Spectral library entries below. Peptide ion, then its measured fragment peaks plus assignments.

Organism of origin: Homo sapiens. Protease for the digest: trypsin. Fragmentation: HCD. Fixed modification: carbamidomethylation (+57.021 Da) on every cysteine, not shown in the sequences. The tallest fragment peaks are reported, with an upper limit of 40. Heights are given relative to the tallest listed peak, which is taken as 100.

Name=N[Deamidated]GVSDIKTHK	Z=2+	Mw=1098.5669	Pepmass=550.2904
m_z=110.0716 | intensity=11 | ann=immonium H
m_z=129.1025 | intensity=54 | ann=y1-H2O
m_z=130.0864 | intensity=22 | ann=y1-NH3
m_z=147.1130 | intensity=37 | ann=y1
m_z=175.1191 | intensity=43
m_z=225.1225 | intensity=14
m_z=226.1184 | intensity=14
m_z=227.1025 | intensity=12
m_z=234.1453 | intensity=16
m_z=244.1291 | intensity=29 | ann=a3
m_z=272.1233 | intensity=22 | ann=b3
m_z=284.1728 | intensity=16 | ann=y2
m_z=350.1938 | intensity=17
m_z=385.2212 | intensity=16 | ann=y3
m_z=405.7273 | intensity=11 | ann=y7-H2O 2+
m_z=414.7336 | intensity=28 | ann=y7 2+
m_z=443.2197 | intensity=20
m_z=456.1646 | intensity=12
m_z=464.2680 | intensity=20 | ann=y8 2+
m_z=474.1830 | intensity=11 | ann=b5
m_z=483.7693 | intensity=11 | ann=y9-H2O 2+
m_z=492.7789 | intensity=25 | ann=y9 2+
m_z=513.1769 | intensity=11
m_z=513.3168 | intensity=15 | ann=y4
m_z=525.3168 | intensity=15
m_z=532.2836 | intensity=16
m_z=532.7653 | intensity=22
m_z=540.8210 | intensity=20
m_z=541.2870 | intensity=83 | ann=prec-H2O 2+
m_z=603.2937 | intensity=28
m_z=626.3981 | intensity=24 | ann=y5
m_z=693.4046 | intensity=11
m_z=699.3763 | intensity=21
m_z=741.4289 | intensity=22 | ann=y6
m_z=764.4452 | intensity=13
m_z=810.4478 | intensity=14 | ann=y7-H2O
m_z=828.4589 | intensity=100 | ann=y7
m_z=831.3968 | intensity=33
m_z=953.4711 | intensity=12 | ann=b9
m_z=971.4846 | intensity=11
ID confidence: very strong

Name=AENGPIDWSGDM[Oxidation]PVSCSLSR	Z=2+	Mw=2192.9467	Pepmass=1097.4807
m_z=175.1191 | intensity=20 | ann=y1
m_z=262.1515 | intensity=30 | ann=y2
m_z=326.1710 | intensity=12 | ann=int(PID)
m_z=375.2337 | intensity=11 | ann=y3
m_z=383.1935 | intensity=15 | ann=int(GPID)
m_z=462.2677 | intensity=23 | ann=y4
m_z=497.2343 | intensity=12
m_z=537.2680 | intensity=14
m_z=565.2613 | intensity=16 | ann=b6-NH3
m_z=582.2869 | intensity=16 | ann=b6
m_z=622.2981 | intensity=28 | ann=y5
m_z=679.3042 | intensity=11 | ann=b7-H2O
m_z=680.2892 | intensity=13 | ann=b7-NH3
m_z=697.3165 | intensity=17 | ann=b7
m_z=709.3300 | intensity=86 | ann=y6
m_z=866.3638 | intensity=14 | ann=b8-NH3
m_z=883.3958 | intensity=17 | ann=b8
m_z=905.4523 | intensity=100 | ann=y8
m_z=911.9108 | intensity=41 | ann=y16 2+
m_z=940.4225 | intensity=39 | ann=y17 2+
m_z=988.4833 | intensity=15 | ann=y9-CH4SO
m_z=997.4363 | intensity=18 | ann=y18 2+
m_z=1048.9972 | intensity=16
m_z=1052.4843 | intensity=30 | ann=y9
m_z=1053.5017 | intensity=11
m_z=1065.4836 | intensity=22 | ann=prec-CH4SO 2+
m_z=1079.5890 | intensity=19
m_z=1080.5983 | intensity=70
m_z=1088.4850 | intensity=20 | ann=prec-H2O 2+
m_z=1160.5403 | intensity=21 | ann=y11-CH4SO
m_z=1167.5320 | intensity=12
m_z=1224.5350 | intensity=59 | ann=y11
m_z=1247.5704 | intensity=26 | ann=y12-CH4SO
m_z=1289.5280 | intensity=11
m_z=1311.5674 | intensity=87 | ann=y12
m_z=1346.6663 | intensity=13
m_z=1433.6482 | intensity=15 | ann=y13-CH4SO
m_z=1497.6486 | intensity=44 | ann=y13
m_z=1548.6748 | intensity=17 | ann=y14-CH4SO
m_z=1612.6707 | intensity=46 | ann=y14
ID confidence: very strong

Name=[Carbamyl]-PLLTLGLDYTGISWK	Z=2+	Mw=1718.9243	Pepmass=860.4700
m_z=120.0809 | intensity=21
m_z=123.0807 | intensity=7
m_z=141.0656 | intensity=31 | ann=b1
m_z=147.1123 | intensity=9 | ann=y1
m_z=215.1388 | intensity=7 | ann=int(LT)
m_z=226.1545 | intensity=23 | ann=a2
m_z=228.1343 | intensity=6
m_z=254.1495 | intensity=100 | ann=b2
m_z=285.1183 | intensity=7
m_z=333.1908 | intensity=11 | ann=y2
m_z=339.2370 | intensity=7 | ann=a3
m_z=367.2331 | intensity=38 | ann=b3
m_z=420.2238 | intensity=35 | ann=y3
m_z=432.1856 | intensity=9
m_z=450.2703 | intensity=76 | ann=b4-H2O
m_z=468.2824 | intensity=28 | ann=b4
m_z=563.3541 | intensity=21 | ann=b5-H2O
m_z=590.3297 | intensity=17 | ann=y5
m_z=624.3818 | intensity=27
m_z=638.3884 | intensity=20 | ann=b6
m_z=691.3793 | intensity=14 | ann=y6
m_z=692.3719 | intensity=7
m_z=714.3716 | intensity=10
m_z=753.4246 | intensity=7
m_z=773.4182 | intensity=11
m_z=840.4573 | intensity=12
m_z=854.4367 | intensity=22 | ann=y7
m_z=855.4553 | intensity=11
m_z=857.4371 | intensity=8
m_z=969.4644 | intensity=28 | ann=y8
m_z=971.5185 | intensity=7
m_z=1042.5597 | intensity=11
m_z=1044.5552 | intensity=13
m_z=1045.5448 | intensity=7
m_z=1082.5510 | intensity=17 | ann=y9
m_z=1139.5739 | intensity=73 | ann=y10
m_z=1155.6390 | intensity=7
m_z=1252.6577 | intensity=23 | ann=y11
m_z=1353.7015 | intensity=38 | ann=y12
m_z=1467.7819 | intensity=6
ID confidence: very strong